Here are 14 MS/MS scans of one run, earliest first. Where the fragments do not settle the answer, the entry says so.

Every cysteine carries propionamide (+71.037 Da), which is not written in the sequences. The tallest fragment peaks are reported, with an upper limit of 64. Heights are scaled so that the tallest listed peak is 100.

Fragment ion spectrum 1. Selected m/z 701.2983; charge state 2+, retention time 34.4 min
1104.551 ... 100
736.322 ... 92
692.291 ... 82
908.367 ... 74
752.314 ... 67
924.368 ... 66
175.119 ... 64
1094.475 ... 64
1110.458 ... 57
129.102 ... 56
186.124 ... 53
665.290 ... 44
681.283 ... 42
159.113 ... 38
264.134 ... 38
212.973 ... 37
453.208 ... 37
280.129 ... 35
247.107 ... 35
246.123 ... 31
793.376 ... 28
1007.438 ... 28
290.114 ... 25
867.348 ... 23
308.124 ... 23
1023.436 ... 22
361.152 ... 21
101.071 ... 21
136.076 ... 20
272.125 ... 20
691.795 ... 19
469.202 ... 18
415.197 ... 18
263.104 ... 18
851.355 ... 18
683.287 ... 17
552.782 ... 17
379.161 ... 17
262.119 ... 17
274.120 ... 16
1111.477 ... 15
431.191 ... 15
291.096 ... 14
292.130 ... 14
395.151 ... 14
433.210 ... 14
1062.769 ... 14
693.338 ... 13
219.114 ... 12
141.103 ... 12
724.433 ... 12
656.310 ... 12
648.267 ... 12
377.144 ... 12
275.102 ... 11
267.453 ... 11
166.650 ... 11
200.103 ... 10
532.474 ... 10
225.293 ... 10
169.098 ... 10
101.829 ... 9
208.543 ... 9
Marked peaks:
y(1) +R	175.12
y(3) +YD	453.21
y(5) +P(+15.99)D	681.28
y(6) +A	752.31
y(7) +D	867.35
y(8) +G	924.37
y(9) +V	1023.44
b(2) +QY	292.13
b(3) +S	379.16
b(2)-H2O	274.12
b(2)-NH3	275.10
b(3)-H2O	361.15
a(1)	101.07
a(2)	264.13
p-H2O^2	692.29
VGD internal	272.13
imm(Y)	136.08
First choice: QYSVGDAP(+15.99)DYDR
Match confidence: 60%
Close rivals: other - 40%

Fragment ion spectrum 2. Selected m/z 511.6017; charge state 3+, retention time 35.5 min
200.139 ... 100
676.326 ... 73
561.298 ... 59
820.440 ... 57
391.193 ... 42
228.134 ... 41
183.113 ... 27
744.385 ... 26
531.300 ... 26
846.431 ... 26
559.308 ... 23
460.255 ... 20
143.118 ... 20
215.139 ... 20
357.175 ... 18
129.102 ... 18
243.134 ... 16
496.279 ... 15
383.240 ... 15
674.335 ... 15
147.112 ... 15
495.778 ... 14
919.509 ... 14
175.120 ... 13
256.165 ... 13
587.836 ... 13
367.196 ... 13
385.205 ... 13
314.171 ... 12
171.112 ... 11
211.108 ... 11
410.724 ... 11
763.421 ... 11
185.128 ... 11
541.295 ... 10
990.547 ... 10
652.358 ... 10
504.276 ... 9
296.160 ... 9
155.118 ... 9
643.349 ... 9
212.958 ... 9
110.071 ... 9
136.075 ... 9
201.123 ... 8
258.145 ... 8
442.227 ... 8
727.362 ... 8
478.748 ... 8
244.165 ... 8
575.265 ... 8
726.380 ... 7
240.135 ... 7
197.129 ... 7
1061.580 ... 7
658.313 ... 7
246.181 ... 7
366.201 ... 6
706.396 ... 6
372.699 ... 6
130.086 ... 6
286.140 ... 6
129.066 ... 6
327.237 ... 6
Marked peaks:
y(1) +R	175.12
y(3) +SE	391.19
y(4) +L	504.28
y(5) +G	561.30
y(6) +D	676.33
y(8) +GL	846.43
b(2) +KE	258.15
b(5) +TTV	559.31
b(7) +QG	744.39
b(7)^2	372.70
y(6)-H2O	658.31
y(9)-H2O^2	478.75
b(2)-H2O	240.14
b(4)-H2O	442.23
b(5)-H2O	541.30
b(7)-H2O	726.38
b(7)-NH3	727.36
GLD internal	286.14
First choice: KETTVQGLDGLSER
Match confidence: 99%
Specificity: one end was not made by the enzyme

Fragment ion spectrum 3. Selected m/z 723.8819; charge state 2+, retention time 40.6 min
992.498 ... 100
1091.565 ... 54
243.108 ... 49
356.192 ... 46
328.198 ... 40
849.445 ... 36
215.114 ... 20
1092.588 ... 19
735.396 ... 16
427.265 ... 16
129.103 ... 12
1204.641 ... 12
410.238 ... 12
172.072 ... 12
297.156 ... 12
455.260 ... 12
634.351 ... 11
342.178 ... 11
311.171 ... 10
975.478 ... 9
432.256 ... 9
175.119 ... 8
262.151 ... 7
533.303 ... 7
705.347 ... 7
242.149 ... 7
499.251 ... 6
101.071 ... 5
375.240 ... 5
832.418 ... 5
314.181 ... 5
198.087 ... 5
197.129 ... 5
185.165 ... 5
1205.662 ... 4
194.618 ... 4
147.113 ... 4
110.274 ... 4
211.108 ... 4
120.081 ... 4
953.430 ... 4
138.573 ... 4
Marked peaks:
y(1) +R	175.12
y(2) +S	262.15
y(4) +GL	432.26
y(5) +T	533.30
y(6) +T	634.35
y(7) +T	735.40
y(8) +N	849.45
y(9) +E(+14.02)	992.50
y(10) +V	1091.57
y(11) +L	1204.64
b(3) +GGG	172.07
b(4) +A	243.11
b(5) +L	356.19
b(6) +V	455.26
y(8)-NH3	832.42
y(9)-NH3	975.48
a(4)	215.11
a(5)	328.20
a(6)	427.27
GAL internal	242.15
First choice: GGGALVE(+14.02)NTTTGLSR
Match confidence: 90%

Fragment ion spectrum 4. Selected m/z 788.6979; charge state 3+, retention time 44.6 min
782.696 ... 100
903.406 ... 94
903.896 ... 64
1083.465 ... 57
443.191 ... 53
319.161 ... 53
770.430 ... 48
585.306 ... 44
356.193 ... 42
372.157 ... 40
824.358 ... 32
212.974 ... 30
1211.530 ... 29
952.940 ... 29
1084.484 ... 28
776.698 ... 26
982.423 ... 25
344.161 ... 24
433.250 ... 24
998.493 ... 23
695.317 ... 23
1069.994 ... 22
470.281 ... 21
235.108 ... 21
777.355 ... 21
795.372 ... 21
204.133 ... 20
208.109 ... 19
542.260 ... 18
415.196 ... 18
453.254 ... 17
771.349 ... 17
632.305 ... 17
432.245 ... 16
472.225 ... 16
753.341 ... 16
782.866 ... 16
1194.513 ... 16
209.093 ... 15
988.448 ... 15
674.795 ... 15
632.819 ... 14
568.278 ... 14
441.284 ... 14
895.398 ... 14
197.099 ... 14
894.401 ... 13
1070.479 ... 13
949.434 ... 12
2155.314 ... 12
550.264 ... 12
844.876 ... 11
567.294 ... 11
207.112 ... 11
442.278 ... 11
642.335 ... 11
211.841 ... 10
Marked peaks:
y(6)	695.32
y(7) +E	824.36
y(8) +A	895.40
y(9) +S	982.42
y(10) +T	1083.47
y(11) +Q	1211.53
y(12)^2 +H	674.80
y(15)^2 +LAG	795.37
y(17)^2 +SE	903.41
y(18)^2 +V	952.94
y(19)^2 +A	988.45
y(20)^2 +Y	1069.99
y(11)-NH3	1194.51
y(17)-H2O^2	894.40
b(2)-H2O	208.11
b(2)-NH3	209.09
b(3)-NH3	372.16
b(4)-NH3	443.19
b(5)-NH3	542.26
b(10)-H2O	998.49
b(11)-H2O^2	568.28
b(12)-H2O^2	632.31
p-H2O^3	782.70
YA-CO internal	207.11
YA internal	235.11
First choice: QPYAVSELAGHQTSAESW(+31.99)GTGR
Match confidence: 70%
Close rivals: other - 30%

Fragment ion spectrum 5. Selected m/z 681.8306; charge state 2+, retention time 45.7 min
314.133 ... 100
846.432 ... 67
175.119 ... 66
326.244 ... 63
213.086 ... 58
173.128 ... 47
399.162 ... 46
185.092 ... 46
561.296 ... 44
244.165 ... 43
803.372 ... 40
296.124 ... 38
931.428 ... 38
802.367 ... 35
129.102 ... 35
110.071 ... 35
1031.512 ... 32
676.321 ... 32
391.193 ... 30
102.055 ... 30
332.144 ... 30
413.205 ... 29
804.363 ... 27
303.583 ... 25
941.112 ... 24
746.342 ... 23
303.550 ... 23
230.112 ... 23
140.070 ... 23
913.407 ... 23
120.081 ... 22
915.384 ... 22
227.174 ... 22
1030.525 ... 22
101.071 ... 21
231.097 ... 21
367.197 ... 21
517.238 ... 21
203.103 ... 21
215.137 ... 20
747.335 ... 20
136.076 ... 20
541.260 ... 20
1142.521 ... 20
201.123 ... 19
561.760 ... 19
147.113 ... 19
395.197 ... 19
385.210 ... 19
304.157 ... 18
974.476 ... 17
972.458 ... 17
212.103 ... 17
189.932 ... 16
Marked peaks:
y(1) +R	175.12
y(2) +E	304.16
y(3) +S	391.19
y(5) +GL	561.30
y(6) +D	676.32
y(8) +GL	846.43
y(9) +Q	974.48
y(10) +G	1031.51
b(2) +ET	231.10
b(3) +T	332.14
b(8)	802.37
b(10) +GL	972.46
b(2)-H2O	213.09
b(3)-H2O	314.13
a(1)	102.06
a(2)	203.10
imm(Q)	101.07
First choice: ETTGQGLDGLSER
Match confidence: 75%
Close rivals: other - 25%

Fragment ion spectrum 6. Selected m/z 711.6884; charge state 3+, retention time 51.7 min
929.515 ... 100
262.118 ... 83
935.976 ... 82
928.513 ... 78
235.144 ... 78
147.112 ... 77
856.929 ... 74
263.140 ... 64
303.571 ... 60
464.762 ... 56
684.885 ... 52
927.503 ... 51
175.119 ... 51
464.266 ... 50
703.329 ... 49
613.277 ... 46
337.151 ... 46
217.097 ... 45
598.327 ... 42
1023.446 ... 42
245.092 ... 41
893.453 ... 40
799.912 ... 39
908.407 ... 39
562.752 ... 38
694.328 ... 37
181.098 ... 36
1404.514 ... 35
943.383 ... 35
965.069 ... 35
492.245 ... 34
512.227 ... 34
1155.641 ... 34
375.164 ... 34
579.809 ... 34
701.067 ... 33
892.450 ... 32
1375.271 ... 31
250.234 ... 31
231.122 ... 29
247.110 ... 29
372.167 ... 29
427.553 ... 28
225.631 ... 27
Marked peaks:
y(1) +K	147.11
y(9)	1155.64
y(11)^2 +NV	684.89
y(13)^2 +DD	799.91
y(14)^2 +N	856.93
y(15)^2 +A	892.45
y(16)^2 +S	935.98
b(2) +FN	262.12
b(2)-NH3	245.09
First choice: FNSANDDNVTQVRTFYLK isolated at M+1
Match confidence: 90%

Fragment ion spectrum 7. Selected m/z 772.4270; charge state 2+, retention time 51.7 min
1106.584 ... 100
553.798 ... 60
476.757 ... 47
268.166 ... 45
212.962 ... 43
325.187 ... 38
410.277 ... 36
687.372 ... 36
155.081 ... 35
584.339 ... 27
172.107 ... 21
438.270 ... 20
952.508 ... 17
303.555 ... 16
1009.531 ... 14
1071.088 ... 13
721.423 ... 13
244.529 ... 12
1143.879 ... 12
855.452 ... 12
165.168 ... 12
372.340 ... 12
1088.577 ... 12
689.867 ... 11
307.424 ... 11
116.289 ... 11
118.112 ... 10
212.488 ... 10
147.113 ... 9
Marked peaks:
y(1) +K	147.11
y(6)	584.34
y(9) +P(+15.99)GT	855.45
y(10) +P	952.51
y(10)^2	476.76
y(11) +G	1009.53
y(12) +P	1106.58
y(12)^2	553.80
y(15)^2 +PGL	687.37
b(3) +GIP	268.17
b(4) +G	325.19
b(5) +L	438.27
y(12)-H2O	1088.58
a(5)	410.28
PG internal	155.08
First choice: GIPGLPGPP(+15.99)GTPGPSVK
Match confidence: 70%
Close rivals: other - 30%

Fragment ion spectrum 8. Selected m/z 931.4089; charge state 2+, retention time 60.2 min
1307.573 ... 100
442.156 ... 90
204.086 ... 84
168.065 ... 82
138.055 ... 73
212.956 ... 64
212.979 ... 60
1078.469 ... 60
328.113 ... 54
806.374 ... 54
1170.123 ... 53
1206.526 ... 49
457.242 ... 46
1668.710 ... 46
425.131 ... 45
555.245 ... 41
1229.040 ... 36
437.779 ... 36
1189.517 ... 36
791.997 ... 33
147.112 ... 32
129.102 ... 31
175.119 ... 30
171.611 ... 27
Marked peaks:
y(1) +K	147.11
y(3) +FY	457.24
y(6) +YGE	806.37
y(8) +E(+14.02)E	1078.47
y(9) +Q	1206.53
y(10) +T	1307.57
b(4)	442.16
b(5) +I	555.25
y(1)-H2O	129.10
b(4)-NH3	425.13
PDD internal	328.11
First choice: NPDDITQE(+14.02)EYGEFYK
Match confidence: 45%
Close rivals: NPDDITQEE(+14.02)YGEFYK - 45%
The site of the modification is ambiguous.

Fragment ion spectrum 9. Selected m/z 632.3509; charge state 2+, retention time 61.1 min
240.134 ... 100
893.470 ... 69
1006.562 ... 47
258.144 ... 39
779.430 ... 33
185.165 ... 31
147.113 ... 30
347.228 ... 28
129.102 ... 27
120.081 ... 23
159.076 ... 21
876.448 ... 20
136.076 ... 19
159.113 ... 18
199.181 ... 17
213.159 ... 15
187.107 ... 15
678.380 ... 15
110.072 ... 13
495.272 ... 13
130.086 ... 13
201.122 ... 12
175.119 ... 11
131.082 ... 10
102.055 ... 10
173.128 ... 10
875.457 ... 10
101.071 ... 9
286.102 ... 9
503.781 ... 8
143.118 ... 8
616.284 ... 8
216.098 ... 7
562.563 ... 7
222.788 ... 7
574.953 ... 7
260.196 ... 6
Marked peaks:
y(1) +K	147.11
y(2) +L	260.20
y(3) +S	347.23
y(5) +W(+31.99)I	678.38
y(6) +T	779.43
y(7) +N	893.47
y(8) +L	1006.56
y(8)^2	503.78
b(2) +AS	159.08
b(3) +V	258.14
y(1)-H2O	129.10
y(1)-NH3	130.09
y(7)-H2O	875.46
y(7)-NH3	876.45
y(8)-NH3^2	495.27
b(3)-H2O	240.13
a(2)	131.08
SV-CO internal	159.11
IS-CO internal	173.13
VL-CO internal	185.17
SV internal	187.11
IS internal	201.12
VL internal	213.16
NT internal	216.10
First choice: ASVLNTW(+31.99)ISLK
Match confidence: 90%

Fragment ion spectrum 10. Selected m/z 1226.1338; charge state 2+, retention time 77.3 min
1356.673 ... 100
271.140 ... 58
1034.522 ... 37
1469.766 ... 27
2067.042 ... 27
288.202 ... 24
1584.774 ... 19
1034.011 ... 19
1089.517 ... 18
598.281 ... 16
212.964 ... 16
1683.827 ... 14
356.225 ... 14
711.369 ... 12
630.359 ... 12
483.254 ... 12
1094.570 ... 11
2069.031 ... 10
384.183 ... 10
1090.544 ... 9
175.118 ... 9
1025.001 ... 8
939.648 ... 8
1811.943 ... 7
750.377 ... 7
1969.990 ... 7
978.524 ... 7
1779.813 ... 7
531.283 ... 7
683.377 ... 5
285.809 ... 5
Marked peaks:
y(1) +R	175.12
y(2) +L	288.20
y(4) +QD	531.28
y(5) +V	630.36
y(9)	1089.52
y(12) +PGL	1356.67
y(13) +L	1469.77
y(14) +D	1584.77
y(15) +V	1683.83
y(16) +Q	1811.94
y(18) +GT	1969.99
y(19) +P	2067.04
y(19)^2	1034.01
y(20)^2 +L	1090.54
b(3) +GVN	271.14
b(11)	1094.57
y(19)-H2O^2	1025.00
b(8)-NH3	750.38
PGTQV internal	483.25
PGTQVD internal	598.28
y(19)^2+i	1034.52
First choice: GVNLPGTQVDLPGLSEQDVQDLR isolated at M+1
Match confidence: 99%

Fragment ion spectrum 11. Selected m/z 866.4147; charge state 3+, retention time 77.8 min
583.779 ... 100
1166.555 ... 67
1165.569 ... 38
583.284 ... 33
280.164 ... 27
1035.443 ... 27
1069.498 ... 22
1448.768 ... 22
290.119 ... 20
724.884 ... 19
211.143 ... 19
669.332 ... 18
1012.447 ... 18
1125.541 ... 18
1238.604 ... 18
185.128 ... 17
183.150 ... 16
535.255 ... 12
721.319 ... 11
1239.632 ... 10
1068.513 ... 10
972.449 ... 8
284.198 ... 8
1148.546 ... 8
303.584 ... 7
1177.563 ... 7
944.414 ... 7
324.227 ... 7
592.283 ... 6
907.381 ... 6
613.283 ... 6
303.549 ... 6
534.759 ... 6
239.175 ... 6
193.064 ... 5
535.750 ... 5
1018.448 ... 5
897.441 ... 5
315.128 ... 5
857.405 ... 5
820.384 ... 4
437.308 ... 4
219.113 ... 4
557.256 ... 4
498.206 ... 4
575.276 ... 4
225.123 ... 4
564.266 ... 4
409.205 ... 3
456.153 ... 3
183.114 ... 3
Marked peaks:
y(5)	669.33
y(8) +STN(+0.98)	972.45
y(9) +P	1069.50
y(9)^2	535.26
y(10) +P	1166.56
y(10)^2	583.78
b(2) +FA	219.11
b(5) +MEL	592.28
b(6) +E	721.32
b(8) +GE	907.38
b(9) +Q	1035.44
y(10)-H2O	1148.55
y(10)-NH3^2	575.28
PL-CO internal	183.15
PL internal	211.14
GEQ internal	315.13
First choice: FAMELEGEQPLSVPPSTN(+0.98)SMLYR
Match confidence: 40%
Close rivals: other - 60%

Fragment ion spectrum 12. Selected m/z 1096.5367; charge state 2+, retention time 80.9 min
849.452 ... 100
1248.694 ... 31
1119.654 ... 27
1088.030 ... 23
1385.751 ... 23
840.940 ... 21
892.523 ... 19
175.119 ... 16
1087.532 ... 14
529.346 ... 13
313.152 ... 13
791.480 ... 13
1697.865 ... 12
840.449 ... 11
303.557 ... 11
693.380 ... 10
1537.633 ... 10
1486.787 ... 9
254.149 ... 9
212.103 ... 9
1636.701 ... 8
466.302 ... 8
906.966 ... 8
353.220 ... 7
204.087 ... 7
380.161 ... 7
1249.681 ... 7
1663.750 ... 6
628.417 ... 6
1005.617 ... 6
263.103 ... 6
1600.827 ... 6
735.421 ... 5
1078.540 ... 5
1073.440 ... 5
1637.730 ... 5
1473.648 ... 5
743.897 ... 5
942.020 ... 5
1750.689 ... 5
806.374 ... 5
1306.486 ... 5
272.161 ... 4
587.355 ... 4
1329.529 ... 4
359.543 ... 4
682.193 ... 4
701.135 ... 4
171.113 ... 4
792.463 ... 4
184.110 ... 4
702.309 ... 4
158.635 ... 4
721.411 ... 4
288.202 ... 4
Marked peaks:
y(1) +R	175.12
y(2) +L	288.20
y(4) +QL	529.35
y(5) +V	628.42
y(6) +Y	791.48
y(7) +T	892.52
y(8) +L	1005.62
y(9) +N	1119.65
y(10) +E	1248.69
y(11) +H	1385.75
y(11)^2	693.38
y(12) +T	1486.79
y(12)^2	743.90
y(13) +N	1600.83
y(14)^2 +P	849.45
y(15)^2 +D	906.97
b(3) +(+27.99)-GFF	380.16
b(9)	1073.44
b(14)	1663.75
y(14)-H2O^2	840.45
y(14)-NH3^2	840.94
p-H2O^2	1087.53
p-NH3^2	1088.03
PN-CO internal	184.11
PN internal	212.10
FD internal	263.10
PNT internal	313.15
First choice: (+27.99)-GFFDPNTHENLTYVQLLR
Match confidence: 85%
Close rivals: other - 15%

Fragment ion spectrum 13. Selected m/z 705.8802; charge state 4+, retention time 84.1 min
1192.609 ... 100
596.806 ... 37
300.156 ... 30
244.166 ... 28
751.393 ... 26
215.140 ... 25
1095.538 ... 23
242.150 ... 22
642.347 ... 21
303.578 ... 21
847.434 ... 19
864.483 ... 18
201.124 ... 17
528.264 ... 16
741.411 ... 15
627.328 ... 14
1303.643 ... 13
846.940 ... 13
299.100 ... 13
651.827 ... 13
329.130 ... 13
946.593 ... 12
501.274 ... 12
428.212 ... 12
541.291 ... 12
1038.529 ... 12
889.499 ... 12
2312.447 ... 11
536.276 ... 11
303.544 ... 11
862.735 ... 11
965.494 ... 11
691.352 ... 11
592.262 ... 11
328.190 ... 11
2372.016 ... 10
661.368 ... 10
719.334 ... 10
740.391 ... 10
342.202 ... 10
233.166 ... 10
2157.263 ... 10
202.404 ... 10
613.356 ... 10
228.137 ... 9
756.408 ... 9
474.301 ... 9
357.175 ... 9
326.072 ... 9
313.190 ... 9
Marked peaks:
y(4)	474.30
y(6) +NY	751.39
y(7) +I	864.48
y(8) +C	1038.53
y(9) +G	1095.54
y(10) +P	1192.61
y(10)^2	596.81
b(2) +TI	215.14
y(11)-NH3	1303.64
y(11)-H2O^2	651.83
b(7)-H2O	642.35
b(8)-H2O	741.41
IDA internal	300.16
AIQ internal	313.19
PGC internal	329.13
DLI internal	342.20
DAIQ internal	428.21
First choice: TISSSLAVVDLIDAIQPGCINYDLVK isolated at M+2
Match confidence: 90%

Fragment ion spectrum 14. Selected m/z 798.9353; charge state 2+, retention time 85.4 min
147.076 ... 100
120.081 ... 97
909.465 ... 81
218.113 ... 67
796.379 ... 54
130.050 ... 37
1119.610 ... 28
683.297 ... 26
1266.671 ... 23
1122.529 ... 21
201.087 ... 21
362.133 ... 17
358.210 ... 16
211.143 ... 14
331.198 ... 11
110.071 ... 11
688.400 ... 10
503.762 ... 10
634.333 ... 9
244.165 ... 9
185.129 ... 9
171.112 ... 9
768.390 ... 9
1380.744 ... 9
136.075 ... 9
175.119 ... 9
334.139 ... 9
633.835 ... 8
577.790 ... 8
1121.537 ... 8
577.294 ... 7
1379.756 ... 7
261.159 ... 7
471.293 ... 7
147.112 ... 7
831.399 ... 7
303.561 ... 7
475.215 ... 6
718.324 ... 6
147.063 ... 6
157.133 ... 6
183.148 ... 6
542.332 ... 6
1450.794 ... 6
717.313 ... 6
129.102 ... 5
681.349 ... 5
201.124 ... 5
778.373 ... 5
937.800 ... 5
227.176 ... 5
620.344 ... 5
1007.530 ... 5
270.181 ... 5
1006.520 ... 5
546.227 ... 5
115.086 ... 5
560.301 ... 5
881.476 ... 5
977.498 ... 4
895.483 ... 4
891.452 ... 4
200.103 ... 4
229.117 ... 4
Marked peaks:
y(1) +Q	147.08
y(2) +A	218.11
y(3) +L	331.20
y(6) +PLF	688.40
b(6)	683.30
b(7) +L	796.38
b(8) +L	909.47
b(9) +P	1006.52
b(9)^2	503.76
b(10) +L	1119.61
b(10)^2	560.30
b(11) +F	1266.67
b(11)^2	633.84
b(12) +L	1379.76
b(13) +A	1450.79
y(1)-NH3	130.05
y(2)-H2O	200.10
y(2)-NH3	201.09
b(7)-H2O	778.37
b(8)-H2O	891.45
a(7)	768.39
a(8)	881.48
LA-CO internal	157.13
LP-CO internal	183.15
LA internal	185.13
LP internal	211.14
LL internal	227.18
LF internal	261.16
PLF internal	358.21
LPLF internal	471.29
PLFLA internal	542.33
imm(H)	110.07
imm(F)	120.08
b(11)^2+i	634.33
b(9)+i	1007.53
First choice: DSTIEHLLPLFLAQ
Match confidence: 99%
Specificity: one end was not made by the enzyme

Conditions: Organism(s): Bos taurus. The protein sample was treated with trypsin for digestion. Mass spectrometer: Q Exactive HF.